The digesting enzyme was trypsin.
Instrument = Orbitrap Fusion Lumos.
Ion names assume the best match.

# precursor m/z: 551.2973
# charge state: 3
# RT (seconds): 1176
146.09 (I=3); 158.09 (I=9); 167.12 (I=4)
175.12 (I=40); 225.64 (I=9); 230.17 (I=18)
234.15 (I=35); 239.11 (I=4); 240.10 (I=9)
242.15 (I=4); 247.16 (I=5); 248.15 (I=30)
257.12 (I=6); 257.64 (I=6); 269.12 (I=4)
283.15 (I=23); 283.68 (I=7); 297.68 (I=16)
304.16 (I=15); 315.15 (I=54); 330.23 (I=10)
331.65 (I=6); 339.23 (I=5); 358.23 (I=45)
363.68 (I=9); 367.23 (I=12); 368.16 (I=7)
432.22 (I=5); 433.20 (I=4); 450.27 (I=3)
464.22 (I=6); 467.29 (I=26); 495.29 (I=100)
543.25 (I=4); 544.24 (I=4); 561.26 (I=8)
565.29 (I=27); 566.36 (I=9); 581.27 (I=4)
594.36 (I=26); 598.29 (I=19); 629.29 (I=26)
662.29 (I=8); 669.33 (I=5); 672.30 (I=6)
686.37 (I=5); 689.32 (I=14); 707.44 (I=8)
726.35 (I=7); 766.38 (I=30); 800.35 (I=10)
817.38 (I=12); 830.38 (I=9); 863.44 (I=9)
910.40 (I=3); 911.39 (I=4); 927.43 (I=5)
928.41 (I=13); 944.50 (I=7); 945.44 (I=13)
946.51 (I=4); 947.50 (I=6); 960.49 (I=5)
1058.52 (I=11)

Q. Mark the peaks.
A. 158.09 is y1-17 | 175.12 is y1 | 230.17 is whole tag | 242.15 is LQ internal | 248.15 is b2(2+) | 257.12 is QQ internal | 297.68 is b3(2+) | 304.16 is y2 | 330.23 is a1 | 358.23 is b1 | 432.22 is y10(3+) | 433.20 is y3 | 464.22 is y7-18(2+) | 467.29 is a2 | 495.29 is b2 | 543.25 is y4-18 | 544.24 is y4-17 | 561.26 is y4 | 566.36 is a3 | 594.36 is b3 | 672.30 is y5-17 | 689.32 is y5 | 707.44 is b4 | 800.35 is y6-17 | 817.38 is y6 | 927.43 is y7-18 | 928.41 is y7-17 | 945.44 is y7 | 1058.52 is y8

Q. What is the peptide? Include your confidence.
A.
- (+229.16)-QHVLQQQQEER: 99%
Probably mixed in: (+229.16)-HM(+15.99)DPPPAPM(+15.99)QDR (3+, m/z 551.60): 629.29 is b3 | 662.29 is y5 | 726.35 is b4 | 830.38 is y7